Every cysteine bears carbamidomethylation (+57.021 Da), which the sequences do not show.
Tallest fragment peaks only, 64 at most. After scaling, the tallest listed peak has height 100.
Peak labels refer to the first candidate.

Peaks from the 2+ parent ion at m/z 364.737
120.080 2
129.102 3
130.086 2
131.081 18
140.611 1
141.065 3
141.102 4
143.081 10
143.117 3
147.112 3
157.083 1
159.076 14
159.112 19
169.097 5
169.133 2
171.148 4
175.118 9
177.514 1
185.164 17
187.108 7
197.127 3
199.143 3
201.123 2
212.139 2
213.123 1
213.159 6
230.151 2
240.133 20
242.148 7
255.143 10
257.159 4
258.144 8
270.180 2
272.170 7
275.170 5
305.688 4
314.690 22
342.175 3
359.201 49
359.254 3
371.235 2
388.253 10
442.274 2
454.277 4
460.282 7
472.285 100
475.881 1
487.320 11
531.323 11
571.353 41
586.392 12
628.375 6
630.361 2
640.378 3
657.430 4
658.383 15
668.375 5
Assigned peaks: 147.112 -> y1 +K, 275.170 -> y2 +Q, 388.253 -> y3 +I, 487.320 -> y4 +V, 586.392 -> y5 +V, 657.430 -> y6 +A, 143.081 -> b2 +AA, 242.148 -> b3 +V, 129.102 -> y1-H2O, 130.086 -> y1-NH3, 257.159 -> y2-H2O, 258.144 -> y2-NH3
Suggested sequence: AAVVIQK
Certainty: fairly high, 90%
Next best: none in contention
Modified residues: none | Molecular formula: C33H61N9O9 | Calculated mass: 727.4592 Da | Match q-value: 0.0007 | Source protein: Calponin-homology (CH) domain-containing protein (aspm-1, O17666) | Species: Caenorhabditis elegans | Stretches of unproven order: none

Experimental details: Organism(s): Caenorhabditis elegans. The peptides come from proteins digested with trypsin. The instrument in this experiment was Orbitrap Exploris 480; ions were fragmented by HCD.